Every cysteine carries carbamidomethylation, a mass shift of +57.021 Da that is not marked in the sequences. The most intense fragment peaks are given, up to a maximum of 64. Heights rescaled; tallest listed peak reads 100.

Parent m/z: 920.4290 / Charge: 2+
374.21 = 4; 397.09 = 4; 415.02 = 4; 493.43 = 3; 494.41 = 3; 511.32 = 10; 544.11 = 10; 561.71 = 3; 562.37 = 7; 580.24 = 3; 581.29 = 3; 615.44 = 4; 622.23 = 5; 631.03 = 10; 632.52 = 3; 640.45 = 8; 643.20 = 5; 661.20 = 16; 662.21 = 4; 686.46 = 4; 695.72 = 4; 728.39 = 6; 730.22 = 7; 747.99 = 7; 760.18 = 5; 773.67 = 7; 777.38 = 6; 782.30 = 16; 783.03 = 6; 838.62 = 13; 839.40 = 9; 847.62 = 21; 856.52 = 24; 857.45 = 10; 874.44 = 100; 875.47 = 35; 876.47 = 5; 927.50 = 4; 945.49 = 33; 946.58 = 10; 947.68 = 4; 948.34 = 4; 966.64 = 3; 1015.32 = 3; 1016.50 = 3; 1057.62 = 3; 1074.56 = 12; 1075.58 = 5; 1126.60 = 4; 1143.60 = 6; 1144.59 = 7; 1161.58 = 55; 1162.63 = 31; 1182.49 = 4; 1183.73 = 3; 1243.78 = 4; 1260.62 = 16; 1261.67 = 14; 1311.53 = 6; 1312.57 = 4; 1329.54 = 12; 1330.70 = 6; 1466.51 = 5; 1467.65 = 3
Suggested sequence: EFSSEVSEAPHEHNLK 99%
Formula: C79H118N22O29; Calculated monoisotopic mass: 1838.8435 Da; Error: -0.0 ppm; Matched intensity: 66%; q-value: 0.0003; From protein: Uncharacterized protein YabN (yabN, P37556); Location: 402-417; Order not shown by the fragments: E1-E5, N14-K16
Ion assignments:
y3	374.21
y4	511.32
b5	580.24
y11²⁺	631.03
y5	640.45
b6-H2O	661.20
b6-H2O iso1	662.21
y6	777.38
y7	874.44
y7 iso1	875.47
y8-H2O	927.50
y8	945.49
y8 iso1	946.58
b9-H2O	948.34
y9	1074.56
y9 iso1	1075.58
y10-H2O	1143.60
y10-NH3	1144.59
y10	1161.58
y10 iso1	1162.63
b11-H2O	1182.49
y11	1260.62
y11 iso1	1261.67
b12-H2O	1311.53
b12-H2O iso1	1312.57
b12	1329.54
b12 iso1	1330.70
b13	1466.51
b13 iso1	1467.65

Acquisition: The analysed material came from Bacillus subtilis subsp. subtilis str. 168. Sample details: strain: 168; material: cells; medium: LB; extract: anti-FLAG affinity pull-down, in-gel tryptic digest. Enzyme used for proteolysis: trypsin. The data come from Q Exactive Plus. MS2 resolution: low (0.5 m/z tolerance).